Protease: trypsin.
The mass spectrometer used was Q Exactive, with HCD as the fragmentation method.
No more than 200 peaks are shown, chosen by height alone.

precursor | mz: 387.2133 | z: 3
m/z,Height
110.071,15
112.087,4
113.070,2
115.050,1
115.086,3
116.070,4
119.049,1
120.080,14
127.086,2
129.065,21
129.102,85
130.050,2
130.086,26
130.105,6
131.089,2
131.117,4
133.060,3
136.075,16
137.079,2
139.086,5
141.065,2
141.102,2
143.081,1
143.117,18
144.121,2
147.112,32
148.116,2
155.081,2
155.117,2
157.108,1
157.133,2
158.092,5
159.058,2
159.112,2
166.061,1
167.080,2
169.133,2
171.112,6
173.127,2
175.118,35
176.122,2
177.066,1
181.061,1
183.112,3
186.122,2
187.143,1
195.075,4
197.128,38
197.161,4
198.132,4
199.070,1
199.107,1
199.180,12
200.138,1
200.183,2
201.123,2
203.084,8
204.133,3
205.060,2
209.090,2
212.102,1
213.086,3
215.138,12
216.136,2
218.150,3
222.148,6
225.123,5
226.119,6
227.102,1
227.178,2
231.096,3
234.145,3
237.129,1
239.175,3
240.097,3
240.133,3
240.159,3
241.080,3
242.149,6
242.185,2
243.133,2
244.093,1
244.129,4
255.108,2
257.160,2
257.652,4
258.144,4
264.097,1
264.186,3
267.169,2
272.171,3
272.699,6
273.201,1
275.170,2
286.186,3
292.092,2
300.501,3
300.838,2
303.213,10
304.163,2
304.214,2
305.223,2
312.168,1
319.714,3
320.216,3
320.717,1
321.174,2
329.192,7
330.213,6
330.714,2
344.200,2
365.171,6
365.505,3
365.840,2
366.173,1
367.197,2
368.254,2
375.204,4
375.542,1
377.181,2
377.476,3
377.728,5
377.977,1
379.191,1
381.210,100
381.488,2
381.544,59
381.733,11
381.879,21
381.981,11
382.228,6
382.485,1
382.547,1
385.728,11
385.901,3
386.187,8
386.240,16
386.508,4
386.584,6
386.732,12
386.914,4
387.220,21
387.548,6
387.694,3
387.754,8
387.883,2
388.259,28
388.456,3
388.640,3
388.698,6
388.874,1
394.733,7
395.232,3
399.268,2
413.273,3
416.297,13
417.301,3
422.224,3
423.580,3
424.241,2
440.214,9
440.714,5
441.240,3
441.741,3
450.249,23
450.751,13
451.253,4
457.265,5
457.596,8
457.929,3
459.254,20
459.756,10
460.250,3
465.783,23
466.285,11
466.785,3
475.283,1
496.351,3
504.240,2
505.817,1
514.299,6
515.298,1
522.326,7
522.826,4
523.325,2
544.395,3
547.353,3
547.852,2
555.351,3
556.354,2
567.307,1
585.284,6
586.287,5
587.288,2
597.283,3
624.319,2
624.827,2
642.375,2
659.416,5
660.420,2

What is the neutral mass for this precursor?
It is 1158.618 Da, since (m/z − 1.00728) × 3 gives that value.

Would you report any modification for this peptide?
None.

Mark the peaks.
  175.118 y1
  303.213 y2
  416.297 y3
  544.395 y4
  272.699 y4++
  659.416 y5
  330.213 y5++
  394.733 y6++
  459.254 y7++
  344.200 y8+++
  243.133 b2
  157.108 y1-H2O
  158.092 y1-NH3
  286.186 y2-NH3
  399.268 y3-NH3
  200.138 y3-NH3++
  264.186 y4-NH3++
  450.249 y7-H2O++
  225.123 b2-H2O
  215.138 a2
  381.210 parent-H2O+++
  112.087 Imm-R-NH3
  176.122 y1 13C
  273.201 y4++ 13C
  304.214 y2 13C
  330.714 y5++ 13C
  381.544 parent-H2O+++ 13C
  381.879 parent-H2O+++ 13C2
  395.232 y6++ 13C
  417.301 y3 13C
  450.751 y7-H2O++ 13C
  451.253 y7-H2O++ 13C2
  459.756 y7++ 13C
  660.420 y5 13C

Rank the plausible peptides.
EIEEDKLKR (firm, 99%)